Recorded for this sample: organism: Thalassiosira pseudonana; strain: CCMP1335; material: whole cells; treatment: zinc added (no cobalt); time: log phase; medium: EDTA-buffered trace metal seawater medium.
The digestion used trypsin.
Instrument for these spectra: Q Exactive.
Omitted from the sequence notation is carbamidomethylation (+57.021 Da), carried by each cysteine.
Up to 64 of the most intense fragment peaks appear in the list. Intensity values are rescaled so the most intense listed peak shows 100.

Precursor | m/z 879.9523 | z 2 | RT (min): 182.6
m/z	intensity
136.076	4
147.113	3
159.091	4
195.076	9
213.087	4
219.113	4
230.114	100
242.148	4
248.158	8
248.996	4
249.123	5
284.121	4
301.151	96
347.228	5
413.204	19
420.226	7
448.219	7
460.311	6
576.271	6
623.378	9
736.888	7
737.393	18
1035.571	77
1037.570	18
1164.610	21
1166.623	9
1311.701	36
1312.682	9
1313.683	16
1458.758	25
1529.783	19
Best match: TQAFFEPSLDYIVTK
Assignment confidence: very high
Competing matches: none
Modified residues: none
Error: +1.4 ppm
Cleavages seen: 10 of 14
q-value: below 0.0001
Neutral mass: 1757.890 Da
Order not fixed by the main ion series: T1-Q2, P7-D10
Peak annotations: 136.076 imm(Y), 147.113 y1, 213.087 b2-NH3, 219.113 int. AF, 230.114 b2, 248.158 y2, 284.121 b3-NH3, 301.151 b3, 347.228 y3, 413.204 int. PSLD, 420.226 a4, 448.219 b4, 460.311 y4, 623.378 y5, 1035.571 y9, 1164.610 y10, 1311.701 y11, 1458.758 y12, 1529.783 y13